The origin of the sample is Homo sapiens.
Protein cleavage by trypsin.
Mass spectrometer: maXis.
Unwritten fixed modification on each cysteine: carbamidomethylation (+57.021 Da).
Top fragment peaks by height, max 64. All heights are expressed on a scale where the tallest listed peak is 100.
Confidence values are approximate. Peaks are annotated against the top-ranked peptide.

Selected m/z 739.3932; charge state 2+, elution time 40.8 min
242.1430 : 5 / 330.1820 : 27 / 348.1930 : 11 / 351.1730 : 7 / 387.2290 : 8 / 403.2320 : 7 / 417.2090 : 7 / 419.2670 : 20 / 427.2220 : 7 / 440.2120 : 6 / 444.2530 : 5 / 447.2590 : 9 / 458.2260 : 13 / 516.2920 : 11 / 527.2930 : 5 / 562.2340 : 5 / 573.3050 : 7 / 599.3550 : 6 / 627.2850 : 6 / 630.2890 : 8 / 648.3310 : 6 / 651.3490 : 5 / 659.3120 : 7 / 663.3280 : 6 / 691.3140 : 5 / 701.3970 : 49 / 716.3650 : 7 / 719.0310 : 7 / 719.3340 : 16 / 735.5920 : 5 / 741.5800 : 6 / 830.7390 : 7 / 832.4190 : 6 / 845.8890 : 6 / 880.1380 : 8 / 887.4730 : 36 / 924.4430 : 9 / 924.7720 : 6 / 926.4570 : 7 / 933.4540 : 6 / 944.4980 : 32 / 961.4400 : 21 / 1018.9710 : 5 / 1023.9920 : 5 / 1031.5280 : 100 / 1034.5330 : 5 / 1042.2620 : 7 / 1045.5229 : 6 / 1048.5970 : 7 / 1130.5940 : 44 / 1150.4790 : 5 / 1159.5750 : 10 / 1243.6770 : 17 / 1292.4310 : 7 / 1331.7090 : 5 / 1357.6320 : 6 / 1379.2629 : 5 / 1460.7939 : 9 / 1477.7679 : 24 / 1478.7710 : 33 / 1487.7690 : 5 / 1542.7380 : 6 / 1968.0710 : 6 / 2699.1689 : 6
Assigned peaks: y3 at 403.2320, y6 at 701.3970, y7 at 887.4730, y8 at 944.4980, y9 at 1031.5280, y10 at 1130.5940, y11 at 1243.6770, b3 at 348.1930, b4 at 447.2590, b3-H2O at 330.1820, b6-H2O at 573.3050, a4 at 419.2670
Matches:
  FSLVSGWGQLLDR	0.99
Calculated mass: 1476.7725 Da | Precursor error: -0.5 ppm | Backbone bonds with an ion: 7 of 12 | Protein's organism: Homo sapiens | Observed mass: 1476.772 Da | Order taken from the database: F1-S2, G8-L10, L11-R13